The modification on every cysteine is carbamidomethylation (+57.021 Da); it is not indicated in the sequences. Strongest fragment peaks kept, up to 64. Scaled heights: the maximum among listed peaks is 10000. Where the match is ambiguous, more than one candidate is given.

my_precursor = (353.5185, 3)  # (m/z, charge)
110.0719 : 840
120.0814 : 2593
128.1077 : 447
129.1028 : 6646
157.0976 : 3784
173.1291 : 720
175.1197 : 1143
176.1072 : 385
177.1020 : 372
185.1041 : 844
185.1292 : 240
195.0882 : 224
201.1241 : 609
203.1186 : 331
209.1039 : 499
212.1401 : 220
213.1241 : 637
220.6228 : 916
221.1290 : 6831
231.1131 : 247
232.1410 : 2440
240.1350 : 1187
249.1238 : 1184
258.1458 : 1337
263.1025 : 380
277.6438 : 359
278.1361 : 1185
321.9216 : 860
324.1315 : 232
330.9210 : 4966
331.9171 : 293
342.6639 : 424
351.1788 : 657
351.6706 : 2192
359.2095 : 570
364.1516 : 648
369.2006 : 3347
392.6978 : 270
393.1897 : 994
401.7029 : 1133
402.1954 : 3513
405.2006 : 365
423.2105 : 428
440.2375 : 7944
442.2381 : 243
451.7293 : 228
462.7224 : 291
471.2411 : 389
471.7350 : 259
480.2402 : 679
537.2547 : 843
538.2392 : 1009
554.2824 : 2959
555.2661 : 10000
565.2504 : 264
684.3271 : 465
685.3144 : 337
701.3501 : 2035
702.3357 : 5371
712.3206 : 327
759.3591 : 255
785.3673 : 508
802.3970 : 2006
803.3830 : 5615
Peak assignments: 175.1197: y1 +R, 232.1410: y2 +G, 369.2006: y3 +H, 185.1041: y3++, 440.2375: y4 +A, 220.6228: y4++, 555.2661: y5 +N[+0.9840], 278.1361: y5++, 702.3357: y6 +F, 351.6706: y6++, 803.3830: y7 +T, 402.1954: y7++, 451.7293: y8++ +V, 480.2402: y9++ +G, 157.0976: b2 +VG, 423.2105: y4-NH3, 538.2392: y5-NH3, 685.3144: y6-NH3, 785.3673: y7-H2O, 393.1897: y7-H2O++, 405.2006: b8-H2O++, 129.1028: a2, 173.1291: internal VT-CO, 195.0882: internal HG, 201.1241: internal VT, 209.1039: internal AH, 221.1290: internal TF-CO, 231.1131: internal TF-H2O, 240.1350: internal GVT-H2O, 249.1238: internal TF, 258.1458: internal GVT, 263.1025: internal FN[+0.9840], 324.1315: internal N[+0.9840]AH, 364.1516: internal TFN[+0.9840], 110.0719: imm(H), 120.0814: imm(F)
Candidate peptides:
1. VGVTFN[+0.9840]AHGR, probability 99%
PTMs: deamidation on N6 | Calculated mass: 1057.5305 Da | Mass error: +3.0 ppm | Measured neutral mass: 1057.534 Da

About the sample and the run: Species of origin: Homo sapiens. The sample was digested using trypsin. Fragmentation type: HCD.